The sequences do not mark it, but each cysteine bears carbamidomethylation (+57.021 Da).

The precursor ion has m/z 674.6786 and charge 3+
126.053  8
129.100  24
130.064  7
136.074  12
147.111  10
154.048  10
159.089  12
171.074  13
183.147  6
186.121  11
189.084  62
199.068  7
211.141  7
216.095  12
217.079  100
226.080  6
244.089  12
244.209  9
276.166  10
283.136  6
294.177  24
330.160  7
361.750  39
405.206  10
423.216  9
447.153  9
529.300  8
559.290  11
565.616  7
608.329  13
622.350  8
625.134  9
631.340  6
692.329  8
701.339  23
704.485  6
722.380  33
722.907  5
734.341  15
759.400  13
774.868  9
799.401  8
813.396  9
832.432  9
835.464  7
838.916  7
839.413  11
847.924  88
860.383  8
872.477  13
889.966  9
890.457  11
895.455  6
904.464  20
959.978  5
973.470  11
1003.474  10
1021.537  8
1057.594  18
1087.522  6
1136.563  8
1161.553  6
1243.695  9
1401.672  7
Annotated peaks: 136.074 (immonium Y), 216.095 (a2), 226.080 (b2-H2O), 244.089 (b2), 529.300 (y9++), 622.350 (y11++), 631.340 (y5), 759.400 (y6), 872.477 (y7), 889.966 (y16++), 1057.594 (y9), 1243.695 (y11)
Putative peptide: NEDGYSLSVGKIQQSLQR, probability 90%
PTMs: none | Formula: C85H140N26O31 | Neutral mass: 2021.014 Da

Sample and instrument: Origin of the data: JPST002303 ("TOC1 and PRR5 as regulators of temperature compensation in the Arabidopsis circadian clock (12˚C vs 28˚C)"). Organism of origin: Arabidopsis thaliana. Digestion of the proteins employed trypsin. How were the spectra acquired? On Orbitrap Exploris 480, using HCD.